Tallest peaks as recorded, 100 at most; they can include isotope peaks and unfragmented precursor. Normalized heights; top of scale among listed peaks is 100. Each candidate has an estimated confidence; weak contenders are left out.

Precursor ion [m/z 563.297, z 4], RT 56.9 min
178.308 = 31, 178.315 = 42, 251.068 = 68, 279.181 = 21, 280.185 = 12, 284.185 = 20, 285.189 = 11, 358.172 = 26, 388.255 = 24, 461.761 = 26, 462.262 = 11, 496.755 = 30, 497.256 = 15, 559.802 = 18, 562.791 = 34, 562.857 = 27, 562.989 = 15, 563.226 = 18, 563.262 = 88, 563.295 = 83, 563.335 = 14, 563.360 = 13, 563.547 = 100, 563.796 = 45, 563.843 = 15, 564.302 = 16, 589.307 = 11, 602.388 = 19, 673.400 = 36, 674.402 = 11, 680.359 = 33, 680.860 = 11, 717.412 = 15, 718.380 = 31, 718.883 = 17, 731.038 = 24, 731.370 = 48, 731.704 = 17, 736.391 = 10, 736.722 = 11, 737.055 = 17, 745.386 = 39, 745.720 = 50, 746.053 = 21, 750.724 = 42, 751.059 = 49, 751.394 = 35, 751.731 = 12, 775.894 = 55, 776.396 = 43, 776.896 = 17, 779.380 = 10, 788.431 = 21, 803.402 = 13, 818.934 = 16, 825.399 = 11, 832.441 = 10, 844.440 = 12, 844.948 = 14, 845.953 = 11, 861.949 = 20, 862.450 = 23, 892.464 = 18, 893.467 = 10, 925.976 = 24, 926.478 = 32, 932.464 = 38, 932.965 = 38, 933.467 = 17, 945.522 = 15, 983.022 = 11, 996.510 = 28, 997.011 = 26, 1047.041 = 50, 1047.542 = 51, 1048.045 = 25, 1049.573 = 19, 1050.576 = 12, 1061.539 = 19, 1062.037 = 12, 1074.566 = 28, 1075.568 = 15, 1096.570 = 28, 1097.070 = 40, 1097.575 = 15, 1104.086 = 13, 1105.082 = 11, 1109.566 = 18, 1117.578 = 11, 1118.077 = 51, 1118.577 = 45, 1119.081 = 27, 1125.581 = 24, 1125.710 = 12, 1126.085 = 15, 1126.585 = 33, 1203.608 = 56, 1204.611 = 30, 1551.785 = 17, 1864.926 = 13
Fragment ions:
718.380,y11++
775.894,y12++ +D
779.380,z6
892.464,z7 +L
589.307,z9++ +ER
825.399,z13++
932.464,z15++ +TI
996.510,z16++ +K
388.255,c3 +LEK
602.388,c5 +TI
717.412,c6 +D
832.441,c7 +D
945.522,c8 +L
1074.566,c9 +E
1203.608,c10 +E
680.359,c11++ +R
861.949,c14++ +LYS
925.976,c15++ +Q
1047.041,c17++ +LE
893.467,z7+H
1049.573,z8+H
1864.926,z15+H
563.295,parent++++
750.724,parent+++
1125.581,parent++
563.547,parent++++ 13C
563.796,parent++++ 13C2
680.860,c11++ 13C
718.883,y11++ 13C
751.059,parent+++ 13C
751.394,parent+++ 13C2
751.731,parent+++ 13C3
776.396,y12++ 13C
776.896,y12++ 13C2
862.450,c14++ 13C
926.478,c15++ 13C
932.965,z15++ 13C
933.467,z15++ 13C2
997.011,z16++ 13C
1047.542,c17++ 13C
1048.045,c17++ 13C2
1050.576,z8+H 13C
1075.568,c9 13C
1126.085,parent++ 13C
1126.585,parent++ 13C2
1204.611,c10 13C
Interpretation: LEKTIDDLEERLYSQLER
Est. probability: 99%
PTMs: none | Calculated mass: 2249.1539 Da | Backbone bonds with an ion: 13 of 17 | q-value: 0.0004 | Protein match: Isoform 3 of Tropomyosin alpha-3 chain (TPM3, P06753-3) | Species: Homo sapiens | Residues whose order the peaks leave open: L1-E2, T4-I5, Y13-S14, L16-E17

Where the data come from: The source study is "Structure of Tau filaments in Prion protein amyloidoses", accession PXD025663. This sample is of Homo sapiens origin. Recorded for this sample: material: frontal cortex; clinical group: Alzheimer disease; extract: sarkosyl-insoluble Tau fraction. Proteolysis was carried out with trypsin. Spectra were recorded on Orbitrap Fusion Lumos using EThcD fragmentation.